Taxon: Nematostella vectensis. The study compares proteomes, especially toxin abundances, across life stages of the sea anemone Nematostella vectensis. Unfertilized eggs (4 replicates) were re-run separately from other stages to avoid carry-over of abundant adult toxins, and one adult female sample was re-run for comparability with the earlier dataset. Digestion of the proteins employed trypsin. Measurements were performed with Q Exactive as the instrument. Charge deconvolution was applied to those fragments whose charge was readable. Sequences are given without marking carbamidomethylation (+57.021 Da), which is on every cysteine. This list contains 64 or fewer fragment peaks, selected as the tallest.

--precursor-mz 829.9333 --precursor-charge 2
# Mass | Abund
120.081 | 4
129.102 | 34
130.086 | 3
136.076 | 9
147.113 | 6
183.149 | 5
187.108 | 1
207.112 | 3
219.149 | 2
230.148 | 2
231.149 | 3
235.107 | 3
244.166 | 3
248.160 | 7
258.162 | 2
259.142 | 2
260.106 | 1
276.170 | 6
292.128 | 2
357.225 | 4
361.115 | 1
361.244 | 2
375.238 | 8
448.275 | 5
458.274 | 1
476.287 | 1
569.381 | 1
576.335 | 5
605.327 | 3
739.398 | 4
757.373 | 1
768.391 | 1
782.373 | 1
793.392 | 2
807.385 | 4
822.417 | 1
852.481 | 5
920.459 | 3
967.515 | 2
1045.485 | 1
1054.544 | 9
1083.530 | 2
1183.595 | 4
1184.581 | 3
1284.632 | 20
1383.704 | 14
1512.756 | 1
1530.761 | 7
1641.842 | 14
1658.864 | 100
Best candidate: KFVTESDLYQSLTK
Conf.: 0.99
Other possibilities: none
PTMs: none
Chemical formula: C75H119N17O25
Calculated monoisotopic mass: 1657.8563 Da
Share of listed intensity explained: 85%
Protein match: EF-hand domain-containing protein (NEMVEDRAFT_v1g153193, A8DV03)
Taxon: Nematostella vectensis
Neutral mass: 1657.852 Da
Residues the ladder does not order: none
Fragment annotation:
  1658.864 precursor
  129.102 y(1)-H2O
  1284.632 y(11)
  1383.704 y(12)
  1054.544 y(9)
  136.076 immonium Y
  375.238 b(3)
  1530.761 y(13)
  248.160 y(2)
  147.113 y(1)
  276.170 b(2)
  448.275 y(4)
  852.481 y(7)
  576.335 y(5)
  357.225 b(3)-H2O
  1183.595 y(10)
  120.081 immonium F
  807.385 b(7)
  739.398 y(6)
  130.086 y(1)-NH3
  920.459 b(8)
  605.327 b(5)
  1083.530 b(9)
  292.128 internal YQ
  361.244 y(3)
  967.515 y(8)
  259.142 b(2)-NH3
  258.162 b(2)-H2O
  230.148 y(2)-H2O
  1512.756 b(13)
  757.373 y(13)-NH3²⁺
  476.287 b(4)
  458.274 b(4)-H2O